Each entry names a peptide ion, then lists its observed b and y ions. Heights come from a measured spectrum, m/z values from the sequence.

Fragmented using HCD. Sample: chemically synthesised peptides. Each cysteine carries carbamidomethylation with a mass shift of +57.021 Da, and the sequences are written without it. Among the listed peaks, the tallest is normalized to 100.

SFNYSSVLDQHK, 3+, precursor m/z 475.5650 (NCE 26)
147.113 5 y(1)
235.108 30 b(2)
264.132 1 y(4)++
284.172 8 y(2)
320.674 7 y(5)++
349.151 5 b(3)
370.208 4 y(6)++
412.230 9 y(3)
413.725 8 y(7)++
457.241 24 y(8)++
512.214 3 b(4)
527.257 30 y(4)
538.772 39 y(9)++
595.794 100 y(10)++
599.246 1 b(5)
640.341 47 y(5)
669.328 9 y(11)++
686.278 1 b(6)
739.410 13 y(6)
826.442 27 y(7)
913.474 56 y(8)
1076.537 2 y(9)

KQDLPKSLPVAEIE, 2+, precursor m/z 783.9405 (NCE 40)
148.060 79 y(1)
257.161 23 b(2)
261.145 100 y(2)
372.188 49 b(3)
399.229 4 b(7)++
455.771 8 b(8)++
461.224 4 y(4)
485.272 82 b(4)
504.298 5 b(9)++
582.325 16 b(5)
589.351 7 b(11)++
598.350 8 y(11)++
657.345 12 y(6)
710.414 19 b(13)++
710.420 19 b(6)
797.452 16 b(7)
910.536 54 b(8)
1082.609 8 y(10)
1106.657 11 b(10)
1177.694 9 b(11)
1306.737 14 b(12)

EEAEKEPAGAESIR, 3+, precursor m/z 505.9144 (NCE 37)
175.119 25 y(1)
259.092 7 b(2)
288.161 1 y(5)++
288.203 7 y(2)
330.130 1 b(3)
375.235 44 y(3)
400.717 8 y(8)++
465.238 1 y(9)++
504.278 51 y(4)
529.285 2 y(10)++
575.315 21 y(5)
587.267 1 b(5)
629.325 1 y(12)++
632.336 100 y(6)
671.312 1 b(13)++
703.373 29 y(7)
716.310 4 b(6)
800.426 68 y(8)
929.469 10 y(9)
1057.564 2 y(10)

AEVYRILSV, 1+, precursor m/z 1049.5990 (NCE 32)
201.087 26 b(2)
300.155 55 b(3)
463.219 13 b(4)
587.388 9 y(5)
619.320 87 b(5)
732.404 18 b(6)
750.451 21 y(6)
845.488 16 b(7)
849.519 100 y(7)
932.520 25 b(8)

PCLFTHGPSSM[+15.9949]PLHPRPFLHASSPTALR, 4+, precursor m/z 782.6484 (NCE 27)
175.119 62 y(1)
258.091 55 b(2)
371.175 40 b(3)
518.243 14 b(4)
557.341 33 y(5)
644.373 16 y(6)
721.334 13 b(13)++
731.405 63 y(7)
756.350 18 b(6)
772.407 30 y(21)+++
775.434 100 y(14)++
776.051 37 b(20)+++
791.415 38 y(22)+++
799.730 20 b(21)+++
802.442 54 y(8)
837.101 32 y(23)+++
843.963 46 y(15)++
857.751 20 b(23)+++
870.783 33 y(24)+++
916.440 21 b(16)++
919.806 22 y(25)+++
923.784 17 b(25)+++
949.031 67 y(17)++
957.501 22 y(26)+++
1010.844 24 y(27)+++
1095.043 13 b(19)++
1515.763 11 y(27)++

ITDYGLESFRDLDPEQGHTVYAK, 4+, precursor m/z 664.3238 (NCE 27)
147.113 7 y(1)
215.139 37 b(2)
218.150 4 y(2)
330.166 11 b(3)
359.698 2 y(6)++
381.213 5 y(3)
388.208 2 y(7)++
452.238 6 y(8)++
480.282 2 y(4)
493.229 1 b(4)
516.759 1 y(9)++
550.251 4 b(5)
565.285 100 y(10)++
581.329 4 y(5)
592.629 1 y(15)+++
621.639 3 y(16)+++
622.799 3 y(11)++
663.335 1 b(6)
679.341 3 y(12)++
702.348 5 y(18)+++
718.388 4 y(6)
721.355 31 y(19)+++
736.854 1 y(13)++
763.362 2 b(13)++
775.410 12 y(7)
775.710 35 y(20)+++
814.052 78 y(21)+++
836.727 2 b(22)+++
847.735 58 y(22)+++
888.439 4 y(15)++
903.468 12 y(8)
931.955 10 y(16)++
996.477 18 y(17)++
1032.511 2 y(9)
1053.019 5 y(18)++
1081.529 18 y(19)++
1129.564 11 y(10)
1163.061 6 y(20)++
1220.574 1 y(21)++
1244.591 1 y(11)

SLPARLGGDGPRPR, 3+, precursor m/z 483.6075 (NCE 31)
175.119 2 y(1)
201.123 4 b(2)
263.161 1 b(5)++
263.166 1 y(4)++
272.172 2 y(2)
291.677 100 y(5)++
406.212 1 y(8)++
462.749 2 b(10)++
462.754 2 y(9)++
525.314 1 b(5)
525.326 1 y(4)
576.323 3 y(11)++
582.347 2 y(5)
589.325 1 b(12)++
624.850 22 y(12)++
637.852 1 b(13)++
681.392 1 y(13)++
867.468 33 b(9)

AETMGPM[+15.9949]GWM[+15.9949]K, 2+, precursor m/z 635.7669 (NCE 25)
147.113 9 y(1)
201.087 42 b(2)
294.148 11 y(2)
302.135 48 b(3)
391.172 6 y(6)++
419.683 17 y(7)++
433.175 3 b(4)
480.228 2 y(3)
485.203 23 y(8)++
490.197 7 b(5)
535.727 49 y(9)++
537.249 15 y(4)
600.248 3 y(10)++
684.284 3 y(5)
734.285 2 b(7)
781.337 39 y(6)
791.306 1 b(8)
838.359 100 y(7)
969.399 29 y(8)
977.386 2 b(9)
1070.447 32 y(9)
1124.421 3 b(10)